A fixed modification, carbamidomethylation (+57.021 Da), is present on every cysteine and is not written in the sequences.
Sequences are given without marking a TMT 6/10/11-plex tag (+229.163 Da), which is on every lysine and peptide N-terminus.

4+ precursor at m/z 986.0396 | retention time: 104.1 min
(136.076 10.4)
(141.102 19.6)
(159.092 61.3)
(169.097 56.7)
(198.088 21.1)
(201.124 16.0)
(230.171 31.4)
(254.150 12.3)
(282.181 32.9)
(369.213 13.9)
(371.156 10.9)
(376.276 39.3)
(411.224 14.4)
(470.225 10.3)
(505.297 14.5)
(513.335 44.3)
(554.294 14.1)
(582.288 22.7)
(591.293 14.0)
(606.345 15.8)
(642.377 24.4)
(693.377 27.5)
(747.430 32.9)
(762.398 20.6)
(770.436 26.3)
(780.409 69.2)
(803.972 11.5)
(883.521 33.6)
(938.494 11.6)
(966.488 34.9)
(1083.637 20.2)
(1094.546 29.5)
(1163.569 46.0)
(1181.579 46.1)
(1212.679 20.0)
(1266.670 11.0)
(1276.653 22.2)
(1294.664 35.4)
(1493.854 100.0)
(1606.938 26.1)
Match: FQTSSWQSLPALSGQSEATVLPALESILQEHK [0.99]
Chemical formula: C171[13C]8H284N42[15N]2O55
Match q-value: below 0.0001
Protein match: Carboxysome assembly protein CcmM (ccmM, Q03513)
Protein positions: 483-514
Protein's organism: Synechococcus elongatus
Neutral mass: 3940.129 Da
Fragment annotation: y11 1493.854; b5 780.409; imm W 159.092; int. PA 169.097; b8 1181.579; b8-H2O 1163.569; y2 513.335; y1 376.276; b9 1294.664; b6 966.488; y5 883.521; int. LPA 282.181; y11^2 747.430; whole tag 230.171; b7 1094.546; b4 693.377; y4 770.436; y12 1606.938; y3 642.377; b9-H2O 1276.653; b5-H2O 762.398; y7 1083.637; y8 1212.679; int. PA-CO 141.102; int. SL 201.124; b3 606.345; b2 505.297; int. PALE 411.224; int. PALSGQ 554.294; int. SLPA 369.213; a6 938.494; y12^2 803.972; a9 1266.670

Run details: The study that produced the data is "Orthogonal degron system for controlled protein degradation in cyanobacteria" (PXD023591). The biological material was derived from Synechococcus elongatus PCC 7942 = FACHB-805. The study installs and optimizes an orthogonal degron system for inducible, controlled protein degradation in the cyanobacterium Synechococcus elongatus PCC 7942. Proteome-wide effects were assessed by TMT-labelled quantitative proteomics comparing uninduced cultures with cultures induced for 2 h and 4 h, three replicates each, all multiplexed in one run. Sample details: strain: PCC 7942; method: TMT labelling, nanoLC-MS/MS Q Exactive HF-X, HCD DDA; mixed conditions: uninduced, 2 h induced, 4 h induced degron system (3 replicates each). Peptides were produced with trypsin as the protease.